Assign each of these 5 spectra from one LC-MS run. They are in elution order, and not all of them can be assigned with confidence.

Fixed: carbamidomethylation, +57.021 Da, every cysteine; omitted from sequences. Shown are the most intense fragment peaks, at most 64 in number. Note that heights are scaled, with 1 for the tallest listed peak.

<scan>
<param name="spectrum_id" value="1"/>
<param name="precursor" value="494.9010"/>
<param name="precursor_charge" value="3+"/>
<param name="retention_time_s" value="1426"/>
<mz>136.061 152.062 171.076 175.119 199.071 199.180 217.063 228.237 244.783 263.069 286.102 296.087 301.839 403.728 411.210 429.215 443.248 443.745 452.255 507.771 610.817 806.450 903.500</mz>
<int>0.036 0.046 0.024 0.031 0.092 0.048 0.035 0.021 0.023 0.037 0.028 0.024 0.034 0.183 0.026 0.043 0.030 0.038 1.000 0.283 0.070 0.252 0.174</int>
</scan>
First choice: not identified

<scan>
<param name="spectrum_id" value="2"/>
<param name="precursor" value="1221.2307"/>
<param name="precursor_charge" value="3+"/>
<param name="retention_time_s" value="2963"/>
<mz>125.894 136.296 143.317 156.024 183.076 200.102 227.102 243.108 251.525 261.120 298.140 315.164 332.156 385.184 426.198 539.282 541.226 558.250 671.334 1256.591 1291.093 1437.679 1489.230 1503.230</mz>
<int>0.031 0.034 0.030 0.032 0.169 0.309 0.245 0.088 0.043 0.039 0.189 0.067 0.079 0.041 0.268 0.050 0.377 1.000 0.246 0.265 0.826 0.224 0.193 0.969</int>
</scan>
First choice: AQQGPSAQGKPTYFREEEEEIHS(+79.97)PTLLPEAQN [possible]
Fragment ions: 261.120 y2, 332.156 y3, 558.250 y5, 671.334 y6, 200.102 b2, 385.184 b4, 243.108 y2-H2O, 541.226 y5-NH3, 183.076 b2-NH3, 298.140 internal-PEA, 426.198 internal-PEAQ

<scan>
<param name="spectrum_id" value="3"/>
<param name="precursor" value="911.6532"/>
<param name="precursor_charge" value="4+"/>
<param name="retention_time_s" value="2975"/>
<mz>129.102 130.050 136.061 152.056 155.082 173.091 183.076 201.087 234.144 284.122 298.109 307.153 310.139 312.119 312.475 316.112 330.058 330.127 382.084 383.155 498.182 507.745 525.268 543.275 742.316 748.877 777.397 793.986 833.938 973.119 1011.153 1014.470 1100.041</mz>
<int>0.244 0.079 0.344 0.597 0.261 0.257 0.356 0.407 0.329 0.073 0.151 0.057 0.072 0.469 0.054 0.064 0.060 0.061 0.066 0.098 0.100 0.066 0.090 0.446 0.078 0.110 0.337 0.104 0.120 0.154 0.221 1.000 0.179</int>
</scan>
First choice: EAEADLS(+79.97)FDSYHSTQTDLGPSLGKPGETSPPDSK [possible] or EAEADLSFDS(+79.97)YHSTQTDLGPSLGKPGETSPPDSK [unlikely] or EAEADLSFDSY(+79.97)HSTQTDLGPSLGKPGETSPPDSK [unlikely]
Fragment ions for the leading candidate: 234.144 y2, 543.275 y5, 1014.470 y10, 507.745 y10(2+), 748.877 y15(2+), 777.397 y16(2+), 833.938 y17(2+), 1100.041 y22(2+), 201.087 b2, 330.127 b3, 129.102 y1-H2O, 525.268 y5-H2O, 183.076 b2-H2O, 312.119 b3-H2O, 383.155 b4-H2O, 498.182 b5-H2O, 173.091 a2, 155.082 internal-GP, 284.122 internal-PGE, 310.139 internal-PPD, 316.112 internal-EAD

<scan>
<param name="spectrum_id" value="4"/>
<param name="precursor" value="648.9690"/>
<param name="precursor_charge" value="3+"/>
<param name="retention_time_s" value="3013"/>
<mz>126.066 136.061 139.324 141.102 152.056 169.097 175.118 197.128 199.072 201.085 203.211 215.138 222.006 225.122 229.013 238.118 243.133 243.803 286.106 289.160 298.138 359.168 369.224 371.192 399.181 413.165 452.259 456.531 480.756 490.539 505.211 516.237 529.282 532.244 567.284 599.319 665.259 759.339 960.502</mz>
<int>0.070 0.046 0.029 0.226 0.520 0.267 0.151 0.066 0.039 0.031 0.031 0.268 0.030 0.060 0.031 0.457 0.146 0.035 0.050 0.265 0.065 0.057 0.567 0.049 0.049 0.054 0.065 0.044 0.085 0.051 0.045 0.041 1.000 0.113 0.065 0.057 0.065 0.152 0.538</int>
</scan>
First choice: no peptide assigned

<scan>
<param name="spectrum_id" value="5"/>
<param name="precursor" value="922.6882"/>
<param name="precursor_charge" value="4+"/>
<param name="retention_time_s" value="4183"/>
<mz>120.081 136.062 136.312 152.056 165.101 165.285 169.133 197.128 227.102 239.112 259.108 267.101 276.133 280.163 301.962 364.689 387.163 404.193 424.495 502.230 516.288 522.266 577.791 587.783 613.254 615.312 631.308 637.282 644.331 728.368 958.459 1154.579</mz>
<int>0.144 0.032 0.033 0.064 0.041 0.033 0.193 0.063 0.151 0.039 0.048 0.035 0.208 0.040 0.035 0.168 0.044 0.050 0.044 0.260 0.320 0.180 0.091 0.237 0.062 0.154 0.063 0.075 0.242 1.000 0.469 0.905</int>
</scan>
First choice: SLPVHTS(+79.97)PQNMLMFQQPEFQLPVTEPDINNR [possible] or S(+79.97)LPVHTSPQNMLMFQQPEFQLPVTEPDINNR [unlikely] or SLPVHT(+79.97)SPQNMLMFQQPEFQLPVTEPDINNR [unlikely]
Organism: Homo sapiens
Fragment ions for the leading candidate: 516.288 y4, 728.368 y6, 364.689 y6(2+), 958.459 y8, 1154.579 y10, 577.791 y10(2+), 280.163 b3-H2O, 522.266 b10-H3PO4(2+), 587.783 b11-H3PO4(2+), 644.331 b12-H3PO4(2+), 169.133 internal-PV-CO, 197.128 internal-PV, 227.102 internal-PE, 239.112 internal-HT, 276.133 internal-FQ, 404.193 internal-FQQ, 502.230 internal-QPEF, 615.312 internal-PEFQL, 120.081 F immonium

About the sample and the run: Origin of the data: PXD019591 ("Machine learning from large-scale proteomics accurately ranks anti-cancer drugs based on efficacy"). The sample derives from Homo sapiens. Experimental condition: material: cancer cell line. The digestion used trypsin. Acquisition instrument: Q Exactive Plus.